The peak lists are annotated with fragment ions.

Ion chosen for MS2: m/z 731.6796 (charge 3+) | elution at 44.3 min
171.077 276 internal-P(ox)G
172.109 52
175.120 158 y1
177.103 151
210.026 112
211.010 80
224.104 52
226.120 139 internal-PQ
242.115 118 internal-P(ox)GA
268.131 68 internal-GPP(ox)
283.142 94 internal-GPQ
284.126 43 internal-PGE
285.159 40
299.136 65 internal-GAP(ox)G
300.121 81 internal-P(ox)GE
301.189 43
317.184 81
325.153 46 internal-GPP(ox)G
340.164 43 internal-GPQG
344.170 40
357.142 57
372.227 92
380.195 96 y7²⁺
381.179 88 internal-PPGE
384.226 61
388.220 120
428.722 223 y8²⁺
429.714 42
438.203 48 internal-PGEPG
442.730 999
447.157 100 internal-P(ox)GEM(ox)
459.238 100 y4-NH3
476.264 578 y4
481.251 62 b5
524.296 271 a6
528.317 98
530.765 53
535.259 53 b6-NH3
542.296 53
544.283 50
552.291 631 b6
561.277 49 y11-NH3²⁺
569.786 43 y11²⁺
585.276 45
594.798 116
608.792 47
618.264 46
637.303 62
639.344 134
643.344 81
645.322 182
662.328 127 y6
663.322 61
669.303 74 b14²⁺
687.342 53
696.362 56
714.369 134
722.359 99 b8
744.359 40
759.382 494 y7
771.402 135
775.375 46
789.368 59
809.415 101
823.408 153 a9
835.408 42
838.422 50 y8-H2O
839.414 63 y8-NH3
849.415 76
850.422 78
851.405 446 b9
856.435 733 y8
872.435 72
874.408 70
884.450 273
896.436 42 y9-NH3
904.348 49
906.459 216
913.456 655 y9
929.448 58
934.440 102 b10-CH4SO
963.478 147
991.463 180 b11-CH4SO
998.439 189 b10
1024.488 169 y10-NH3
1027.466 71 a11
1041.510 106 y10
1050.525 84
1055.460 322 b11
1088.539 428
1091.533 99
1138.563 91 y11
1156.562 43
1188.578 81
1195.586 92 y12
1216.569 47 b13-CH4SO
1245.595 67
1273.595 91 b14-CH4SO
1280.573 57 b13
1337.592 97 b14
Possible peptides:
1. RGPP(ox)GAP(ox)GEM(ox)GPQGPPGEPGFR	leaning

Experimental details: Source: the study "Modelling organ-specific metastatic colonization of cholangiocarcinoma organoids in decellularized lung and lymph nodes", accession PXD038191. Species of origin: Homo sapiens. Decellularized human lung and lymph node extracellular matrix scaffolds were profiled by proteomics to define tissue-specific ECM composition. The scaffolds serve as a model of metastatic colonization by cholangiocarcinoma organoids. This deposit covers the decellularized tissue samples, label-free. Digestion enzyme: trypsin. Which instrument and fragmentation? Orbitrap Fusion Lumos and HCD.